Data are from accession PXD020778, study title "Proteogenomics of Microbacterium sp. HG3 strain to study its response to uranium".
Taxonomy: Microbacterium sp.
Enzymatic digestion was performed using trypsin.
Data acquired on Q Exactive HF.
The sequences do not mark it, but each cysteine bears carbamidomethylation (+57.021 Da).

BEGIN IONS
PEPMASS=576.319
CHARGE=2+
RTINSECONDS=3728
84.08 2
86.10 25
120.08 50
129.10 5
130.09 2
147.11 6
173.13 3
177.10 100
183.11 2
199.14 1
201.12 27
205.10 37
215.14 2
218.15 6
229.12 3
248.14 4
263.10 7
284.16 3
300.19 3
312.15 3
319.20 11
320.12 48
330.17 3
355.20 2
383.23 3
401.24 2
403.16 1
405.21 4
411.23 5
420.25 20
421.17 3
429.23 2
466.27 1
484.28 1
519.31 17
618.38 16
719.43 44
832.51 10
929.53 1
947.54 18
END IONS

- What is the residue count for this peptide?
  11 amino acid residues.

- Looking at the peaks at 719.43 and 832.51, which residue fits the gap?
  Gap: 113.08 | Match: leucine or isoleucine (L/I) | Residue mass: 113.08

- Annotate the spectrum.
  147.11: y1 +K, 218.15: y2 +A, 319.20: y3 +T, 420.25: y4 +T, 519.31: y5 +V, 618.38: y6 +V, 719.43: y7 +T, 832.51: y8 +I, 947.54: y9 +D, 205.10: b2 +GF, 320.12: b3 +D, 129.10: y1-H2O, 130.09: y1-NH3, 201.12: y2-NH3, 929.53: y9-H2O, 177.10: a2, 199.14: internal VV, 215.14: internal IT, 229.12: internal DI, 263.10: internal FD, 300.19: internal TVV, 312.15: internal DIT-H2O, 330.17: internal DIT, 401.24: internal TVVT, 429.23: internal DITV, 84.08: imm(K-NH3), 86.10: imm(L/I), 120.08: imm(F)

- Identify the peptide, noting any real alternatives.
  GFDITVVTTAK (prob. 99%)